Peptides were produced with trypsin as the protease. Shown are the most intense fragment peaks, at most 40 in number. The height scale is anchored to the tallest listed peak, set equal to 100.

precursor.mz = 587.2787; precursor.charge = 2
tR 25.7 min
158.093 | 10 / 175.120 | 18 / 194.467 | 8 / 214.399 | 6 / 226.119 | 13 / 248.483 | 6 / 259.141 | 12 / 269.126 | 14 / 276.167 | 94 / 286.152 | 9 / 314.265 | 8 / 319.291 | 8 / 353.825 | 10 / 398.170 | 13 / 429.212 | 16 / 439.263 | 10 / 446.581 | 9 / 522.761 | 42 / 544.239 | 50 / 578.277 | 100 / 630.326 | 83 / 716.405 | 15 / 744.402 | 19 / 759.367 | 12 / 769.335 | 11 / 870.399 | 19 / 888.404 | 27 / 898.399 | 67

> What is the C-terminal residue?
Arginine (R).

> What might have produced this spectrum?
EREEPQETR, almost certain

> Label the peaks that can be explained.
175.120 y1 +R | 276.167 y2 +T | 630.326 y5 +PQE | 759.367 y6 +E | 888.404 y7 +E | 522.761 y8^2+ +R | 286.152 b2 +ER | 544.239 b4 +EE | 898.399 b7 +PQE | 158.093 y1-17 | 259.141 y2-17 | 870.399 y7-18 | 269.126 b2-17 | 398.170 b3-17 | 578.277 prec-18^2+ | 226.119 internal-PQ

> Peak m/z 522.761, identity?
The ion y8^2+ accounts for m/z 522.761: the last 8 residues (REEPQETR), charge 2+.

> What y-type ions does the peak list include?
y1, y2, y5, y6, y7 and y8.

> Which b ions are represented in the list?
b2, b4 and b7.

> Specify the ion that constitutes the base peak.
m/z 578.277 = prec-18^2+; the whole peptide after loss of water.